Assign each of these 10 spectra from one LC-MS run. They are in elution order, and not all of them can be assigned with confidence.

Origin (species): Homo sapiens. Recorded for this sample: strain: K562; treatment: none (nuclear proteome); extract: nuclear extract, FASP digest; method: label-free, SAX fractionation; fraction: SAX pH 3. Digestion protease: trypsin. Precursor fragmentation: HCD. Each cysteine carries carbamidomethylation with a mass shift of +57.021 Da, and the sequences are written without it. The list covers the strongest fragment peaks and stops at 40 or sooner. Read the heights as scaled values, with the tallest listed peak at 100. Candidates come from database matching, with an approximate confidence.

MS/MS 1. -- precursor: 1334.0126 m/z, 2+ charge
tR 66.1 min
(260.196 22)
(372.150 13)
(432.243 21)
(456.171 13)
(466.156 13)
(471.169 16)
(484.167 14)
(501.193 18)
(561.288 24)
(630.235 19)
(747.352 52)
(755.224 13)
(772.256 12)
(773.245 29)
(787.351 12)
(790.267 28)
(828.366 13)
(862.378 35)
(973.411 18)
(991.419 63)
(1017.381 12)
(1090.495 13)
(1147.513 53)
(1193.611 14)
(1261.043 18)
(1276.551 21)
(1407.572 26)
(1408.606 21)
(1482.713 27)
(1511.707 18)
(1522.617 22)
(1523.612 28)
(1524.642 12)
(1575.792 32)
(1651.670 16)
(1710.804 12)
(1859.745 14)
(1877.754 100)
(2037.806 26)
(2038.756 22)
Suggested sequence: AGNEEECPEEDMEGVEDGEEGDLK - almost certain
Monoisotopic mass: 2666.0120 Da | Precursor mass error: -0.5 ppm | Protein's organism: Homo sapiens
Marked peaks:
- y17, 1877.754
- y9, 991.419
- y11, 1147.513
- y7, 747.352
- y8, 862.378
- b7-NH3, 773.245
- y14 iso1, 1523.612
- b7, 790.267
- y18, 2037.806
- y5, 561.288
- y2, 260.196
- y14, 1522.617
- y12, 1276.551
- y4, 432.243
- b6, 630.235
- b5, 501.193
- y9-H2O, 973.411
- y15, 1651.670
- internal PEED, 471.169
- b5-NH3, 484.167
- y17-H2O, 1859.745
- y10, 1090.495
- b4, 372.150
- b7-H2O, 772.256

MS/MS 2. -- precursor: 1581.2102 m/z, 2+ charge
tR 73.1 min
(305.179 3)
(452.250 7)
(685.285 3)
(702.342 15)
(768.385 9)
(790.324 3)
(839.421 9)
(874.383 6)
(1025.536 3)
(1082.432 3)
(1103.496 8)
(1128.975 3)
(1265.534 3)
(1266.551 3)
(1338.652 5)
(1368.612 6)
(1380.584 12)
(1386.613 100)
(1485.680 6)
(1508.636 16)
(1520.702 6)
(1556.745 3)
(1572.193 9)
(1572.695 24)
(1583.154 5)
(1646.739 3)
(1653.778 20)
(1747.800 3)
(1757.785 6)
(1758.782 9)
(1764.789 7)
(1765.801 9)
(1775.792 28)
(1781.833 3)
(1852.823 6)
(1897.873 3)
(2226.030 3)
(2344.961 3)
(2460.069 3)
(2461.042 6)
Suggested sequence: EAEYEESVAKEDQPAVPGETQGDSYFTGK - highly likely
Monoisotopic mass: 3160.3997 Da | Precursor mass error: +2.0 ppm | Protein's organism: Homo sapiens
Marked peaks:
- y13, 1386.613
- b16, 1775.792
- p-NH3 2+, 1572.695
- y16, 1653.778
- b13, 1508.636
- y6, 702.342
- b12, 1380.584
- p-H2O 2+, 1572.193
- b16-NH3, 1758.782
- y17-NH3 iso1, 1765.801
- y10, 1103.496
- y17-NH3, 1764.789
- y4, 452.250
- y8, 874.383
- b16-H2O, 1757.785
- y13-H2O, 1368.612
- y14, 1485.680
- a16, 1747.800
- y3, 305.179
- b23, 2460.069
- y17, 1781.833
- b11, 1265.534

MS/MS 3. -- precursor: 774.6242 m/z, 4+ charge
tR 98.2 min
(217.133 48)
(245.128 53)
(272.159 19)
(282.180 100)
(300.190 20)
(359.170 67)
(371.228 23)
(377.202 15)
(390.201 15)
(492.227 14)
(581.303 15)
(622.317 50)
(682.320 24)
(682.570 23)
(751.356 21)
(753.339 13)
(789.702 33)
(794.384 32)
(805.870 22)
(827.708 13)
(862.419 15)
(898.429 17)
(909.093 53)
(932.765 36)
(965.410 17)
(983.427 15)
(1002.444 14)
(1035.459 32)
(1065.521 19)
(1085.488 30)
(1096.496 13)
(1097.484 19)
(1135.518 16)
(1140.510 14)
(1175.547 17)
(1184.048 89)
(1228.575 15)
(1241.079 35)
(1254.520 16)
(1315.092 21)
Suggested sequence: VTVAPFNPTVCDALLDKDETDSSKDTEK - highly likely
Monoisotopic mass: 3094.4652 Da | Precursor mass error: +0.8 ppm | Protein's organism: Homo sapiens
Marked peaks:
- b3-H2O, 282.180
- y21 2+, 1184.048
- internal PFN, 359.170
- internal PF, 245.128
- y24 3+, 909.093
- internal PF-CO, 217.133
- y25 3+, 932.765
- y22 2+, 1241.079
- y21 3+, 789.702
- y7, 794.384
- y18 2+, 1035.459
- b4, 371.228
- y14 2+, 805.870
- b3, 300.190
- internal TVA, 272.159
- y21-NH3 2+, 1175.547
- y20 2+, 1135.518
- y11, 1254.520
- y3, 377.202
- y15 2+, 862.419
- y4, 492.227
- y22 3+, 827.708
Likely also present: NHFPGEAETLYNSLEPSYQK, 3+, precursor 775.37. Ions: y5 622.317, y6 751.356, y9 1065.521, b10 1096.496, y10 1228.575

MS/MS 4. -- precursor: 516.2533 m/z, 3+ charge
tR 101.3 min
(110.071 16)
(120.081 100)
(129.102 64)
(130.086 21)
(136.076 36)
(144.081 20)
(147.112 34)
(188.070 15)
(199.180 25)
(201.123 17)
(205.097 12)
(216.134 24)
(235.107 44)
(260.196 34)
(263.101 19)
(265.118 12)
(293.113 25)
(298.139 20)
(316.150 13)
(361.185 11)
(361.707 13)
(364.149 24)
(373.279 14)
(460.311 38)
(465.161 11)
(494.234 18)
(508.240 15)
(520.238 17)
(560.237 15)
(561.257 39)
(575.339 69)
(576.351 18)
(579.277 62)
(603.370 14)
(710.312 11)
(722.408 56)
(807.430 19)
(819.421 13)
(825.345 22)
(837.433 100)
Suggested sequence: SKYEAMDFDSLLK - almost certain
Monoisotopic mass: 1545.7385 Da | Precursor mass error: -0.3 ppm | Protein's organism: Homo sapiens
Marked peaks:
- y7, 837.433
- imm(F), 120.081
- y5, 575.339
- y1-H2O, 129.102
- b5, 579.277
- y6, 722.408
- internal DF-CO, 235.107
- y4, 460.311
- imm(Y), 136.076
- y2, 260.196
- y1, 147.112
- internal YE, 293.113
- b2, 216.134
- internal YEA, 364.149
- b7, 825.345
- y1-NH3, 130.086
- internal DSL-H2O, 298.139
- internal DF, 263.101
- internal SL, 201.123
- b4, 508.240
- y3, 373.279
- internal DSL, 316.150
- y6 2+, 361.707
- y7-H2O, 819.421
- internal YE-CO, 265.118
- b6, 710.312
- internal DFDS, 465.161
- b3-H2O, 361.185

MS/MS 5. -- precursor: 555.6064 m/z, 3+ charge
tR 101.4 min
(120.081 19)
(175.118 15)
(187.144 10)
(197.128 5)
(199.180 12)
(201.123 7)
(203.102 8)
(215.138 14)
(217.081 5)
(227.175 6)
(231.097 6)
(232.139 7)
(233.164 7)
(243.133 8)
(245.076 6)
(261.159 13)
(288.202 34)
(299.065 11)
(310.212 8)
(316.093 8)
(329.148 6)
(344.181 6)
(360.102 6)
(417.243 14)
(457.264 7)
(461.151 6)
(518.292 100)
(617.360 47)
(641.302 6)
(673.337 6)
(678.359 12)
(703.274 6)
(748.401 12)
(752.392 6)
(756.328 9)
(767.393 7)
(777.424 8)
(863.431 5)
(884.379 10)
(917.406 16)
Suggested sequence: ITLETDEDMVTEIR - almost certain
Monoisotopic mass: 1663.7975 Da | Precursor mass error: -0.1 ppm | Protein's organism: Homo sapiens
Marked peaks:
- y4, 518.292
- y5, 617.360
- y2, 288.202
- b8, 917.406
- y1, 175.118
- b2, 215.138
- y3, 417.243
- y6, 748.401
- a2, 187.144
- internal LE, 243.133
- internal ET-CO, 203.102
- b3-H2O, 310.212
- internal VT, 201.123
- b4, 457.264
- internal TLE, 344.181
- internal TDED, 461.151
- internal DE, 245.076
- internal ET, 231.097
- internal DED, 360.102
- b6, 673.337
- internal TD, 217.081
- y7, 863.431
- b2-H2O, 197.128

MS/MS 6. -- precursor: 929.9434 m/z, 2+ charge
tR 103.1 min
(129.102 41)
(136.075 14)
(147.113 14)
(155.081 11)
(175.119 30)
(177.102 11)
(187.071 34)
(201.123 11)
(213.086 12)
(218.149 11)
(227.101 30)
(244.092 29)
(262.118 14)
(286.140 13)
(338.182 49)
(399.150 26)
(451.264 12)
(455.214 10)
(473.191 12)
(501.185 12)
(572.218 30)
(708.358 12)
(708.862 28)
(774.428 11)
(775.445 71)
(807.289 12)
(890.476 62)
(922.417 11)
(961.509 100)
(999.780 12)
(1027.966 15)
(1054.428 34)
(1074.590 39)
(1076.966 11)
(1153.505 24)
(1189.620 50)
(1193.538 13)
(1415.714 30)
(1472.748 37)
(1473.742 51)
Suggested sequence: EAGEGPEDLADGGPLLYR - almost certain
Monoisotopic mass: 1857.8745 Da | Precursor mass error: -1.2 ppm | Protein's organism: Homo sapiens
Marked peaks:
- y9, 961.509
- y7, 775.445
- y8, 890.476
- y14 iso1, 1473.742
- y11, 1189.620
- y2, 338.182
- y10, 1074.590
- y14, 1472.748
- internal GE, 187.071
- internal PE, 227.101
- y13, 1415.714
- y1, 175.119
- internal GEG, 244.092
- internal GPED, 399.150
- imm(Y), 136.075
- y13 2+, 708.358
- y3, 451.264
- internal GP, 155.081
- internal PEDL, 455.214

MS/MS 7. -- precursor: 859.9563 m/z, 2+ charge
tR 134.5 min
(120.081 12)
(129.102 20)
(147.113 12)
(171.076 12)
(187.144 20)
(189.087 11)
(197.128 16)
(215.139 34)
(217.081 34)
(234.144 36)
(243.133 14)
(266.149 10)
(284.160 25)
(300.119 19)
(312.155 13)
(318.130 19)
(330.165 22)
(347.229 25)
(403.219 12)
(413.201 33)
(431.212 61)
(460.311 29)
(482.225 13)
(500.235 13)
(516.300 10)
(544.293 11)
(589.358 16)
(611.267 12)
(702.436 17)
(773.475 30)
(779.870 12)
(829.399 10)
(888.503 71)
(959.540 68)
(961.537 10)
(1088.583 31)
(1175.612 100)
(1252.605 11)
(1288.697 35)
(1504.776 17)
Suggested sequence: ITSELSEAN[Deamidated]ALELLSK - almost certain
Monoisotopic mass: 1717.8986 Da | Precursor mass error: -0.3 ppm | Protein's organism: Homo sapiens
Marked peaks:
- y11, 1175.612
- y8, 888.503
- y9, 959.540
- b4, 431.212
- y2, 234.144
- y12, 1288.697
- b2, 215.139
- internal SE, 217.081
- b4-H2O, 413.201
- y10, 1088.583
- y7, 773.475
- y4, 460.311
- b3-H2O, 284.160
- y3, 347.229
- internal SEL, 330.165
- a2, 187.144
- y1-H2O, 129.102
- internal TSE-H2O, 300.119
- internal TSE, 318.130
- y14, 1504.776
- y6, 702.436
- b2-H2O, 197.128
- y5, 589.358
- internal EL, 243.133
- internal SEL-H2O, 312.155
- y1, 147.113
- a4, 403.219
- internal TS-H2O, 171.076
- b5, 544.293
- internal TS, 189.087
- a5, 516.300

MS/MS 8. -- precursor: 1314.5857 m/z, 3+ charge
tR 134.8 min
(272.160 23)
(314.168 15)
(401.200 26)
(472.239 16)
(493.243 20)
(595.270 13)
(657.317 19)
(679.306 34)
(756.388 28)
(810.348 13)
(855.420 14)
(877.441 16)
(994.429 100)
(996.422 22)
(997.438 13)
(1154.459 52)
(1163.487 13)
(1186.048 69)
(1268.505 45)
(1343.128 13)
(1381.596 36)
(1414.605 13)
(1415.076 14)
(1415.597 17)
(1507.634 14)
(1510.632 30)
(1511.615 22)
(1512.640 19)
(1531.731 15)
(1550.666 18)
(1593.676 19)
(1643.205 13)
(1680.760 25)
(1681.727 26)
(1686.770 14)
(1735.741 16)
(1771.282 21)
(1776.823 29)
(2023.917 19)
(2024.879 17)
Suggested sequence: SALEAGQVSSALTCHSFGDGSGAAGLELNCPSMGENTMK - highly likely
Monoisotopic mass: 3940.7336 Da | Precursor mass error: +0.4 ppm | Protein's organism: Homo sapiens
Marked peaks:
- y9, 994.429
- y10, 1154.459
- y11, 1268.505
- y12, 1381.596
- y6, 679.306
- y13, 1510.632
- b8, 756.388
- b4, 401.200
- y15, 1680.760
- b3, 272.160
- y35 2+, 1771.282
- y4, 493.243
- y31 2+, 1593.676
- b7, 657.317
- y20, 2023.917
- b5, 472.239
- y34 2+, 1735.741
- internal ALE, 314.168
- y32 2+, 1643.205
- y7, 810.348
- y27 2+, 1414.605
- y23-NH3 2+, 1163.487

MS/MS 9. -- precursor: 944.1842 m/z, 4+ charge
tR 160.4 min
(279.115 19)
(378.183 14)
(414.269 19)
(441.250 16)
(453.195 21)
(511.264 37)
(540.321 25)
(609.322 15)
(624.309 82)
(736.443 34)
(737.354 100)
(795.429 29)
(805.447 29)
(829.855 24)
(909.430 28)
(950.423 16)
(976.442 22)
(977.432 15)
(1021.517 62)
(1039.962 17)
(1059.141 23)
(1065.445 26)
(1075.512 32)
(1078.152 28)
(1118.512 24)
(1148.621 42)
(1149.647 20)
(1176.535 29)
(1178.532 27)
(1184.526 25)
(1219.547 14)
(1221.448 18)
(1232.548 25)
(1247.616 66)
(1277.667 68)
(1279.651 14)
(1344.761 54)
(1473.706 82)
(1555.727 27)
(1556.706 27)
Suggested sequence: ANFPLGPGPEGPMAAMSAMEPHHVNGSLGSGDMDGLPK - about even
Marked peaks:
- b8-NH3, 737.354
- y12, 1176.535
- y18 2+, 909.430
- y22 2+, 1118.512
- y10, 976.442
- y4, 414.269
- y24 2+, 1219.547

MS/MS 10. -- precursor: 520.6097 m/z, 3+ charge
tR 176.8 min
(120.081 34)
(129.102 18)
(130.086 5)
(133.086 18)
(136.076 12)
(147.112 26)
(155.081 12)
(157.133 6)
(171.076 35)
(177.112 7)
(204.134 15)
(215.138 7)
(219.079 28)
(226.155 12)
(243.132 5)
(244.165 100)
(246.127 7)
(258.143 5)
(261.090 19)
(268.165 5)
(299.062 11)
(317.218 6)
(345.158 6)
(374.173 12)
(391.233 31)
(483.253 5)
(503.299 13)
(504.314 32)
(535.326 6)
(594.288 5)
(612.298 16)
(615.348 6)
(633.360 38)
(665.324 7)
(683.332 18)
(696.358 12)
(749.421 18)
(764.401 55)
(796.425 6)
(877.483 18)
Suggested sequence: GPLSQEALMELFPK - almost certain
Monoisotopic mass: 1558.8065 Da | Precursor mass error: +0.5 ppm | Protein's organism: Homo sapiens
Marked peaks:
- y2, 244.165
- y6, 764.401
- y5, 633.360
- imm(F), 120.081
- y4, 504.314
- y3, 391.233
- y1, 147.112
- internal ME, 261.090
- b7, 683.332
- y1-H2O, 129.102
- y7, 877.483
- b6, 612.298
- internal LME, 374.173
- b2, 155.081
- y2-H2O, 226.155
- internal EL-CO, 215.138
- b7-H2O, 665.324
- y5-H2O, 615.348
- b8, 796.425
- internal EL, 243.132
- b6-H2O, 594.288
- y1-NH3, 130.086
- b5, 483.253
- b3, 268.165